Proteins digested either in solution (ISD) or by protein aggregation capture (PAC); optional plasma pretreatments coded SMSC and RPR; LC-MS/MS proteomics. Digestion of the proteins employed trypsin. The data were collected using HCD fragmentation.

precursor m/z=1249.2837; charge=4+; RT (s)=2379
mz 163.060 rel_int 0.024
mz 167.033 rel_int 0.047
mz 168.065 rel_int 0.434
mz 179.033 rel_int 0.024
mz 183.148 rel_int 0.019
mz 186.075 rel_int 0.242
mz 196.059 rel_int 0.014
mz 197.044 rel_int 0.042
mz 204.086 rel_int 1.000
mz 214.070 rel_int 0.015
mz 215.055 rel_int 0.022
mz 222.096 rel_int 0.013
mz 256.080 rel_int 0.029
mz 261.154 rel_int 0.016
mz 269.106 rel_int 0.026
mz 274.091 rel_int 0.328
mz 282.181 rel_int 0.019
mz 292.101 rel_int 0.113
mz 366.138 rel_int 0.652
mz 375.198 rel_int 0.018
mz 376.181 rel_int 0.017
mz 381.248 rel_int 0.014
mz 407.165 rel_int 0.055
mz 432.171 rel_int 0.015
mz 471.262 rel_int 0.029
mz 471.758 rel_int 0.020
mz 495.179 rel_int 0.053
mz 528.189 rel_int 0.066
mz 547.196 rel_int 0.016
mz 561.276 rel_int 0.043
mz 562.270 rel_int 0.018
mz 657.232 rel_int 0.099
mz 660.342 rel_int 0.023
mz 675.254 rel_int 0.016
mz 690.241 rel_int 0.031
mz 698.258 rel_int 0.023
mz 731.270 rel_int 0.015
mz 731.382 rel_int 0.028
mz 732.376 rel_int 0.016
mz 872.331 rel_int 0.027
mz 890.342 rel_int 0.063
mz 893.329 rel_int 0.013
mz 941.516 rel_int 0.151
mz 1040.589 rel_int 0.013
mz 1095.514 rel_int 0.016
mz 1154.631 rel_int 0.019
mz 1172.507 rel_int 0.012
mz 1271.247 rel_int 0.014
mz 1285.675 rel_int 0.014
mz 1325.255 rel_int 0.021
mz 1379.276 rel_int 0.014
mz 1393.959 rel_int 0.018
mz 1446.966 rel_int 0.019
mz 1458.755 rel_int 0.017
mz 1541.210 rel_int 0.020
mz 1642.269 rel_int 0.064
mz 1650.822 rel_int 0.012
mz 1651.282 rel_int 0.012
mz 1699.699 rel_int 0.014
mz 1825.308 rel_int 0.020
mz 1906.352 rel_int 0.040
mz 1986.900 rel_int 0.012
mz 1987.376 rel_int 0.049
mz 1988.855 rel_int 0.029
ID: unknown
Precursor neutral mass: 4993.106 Da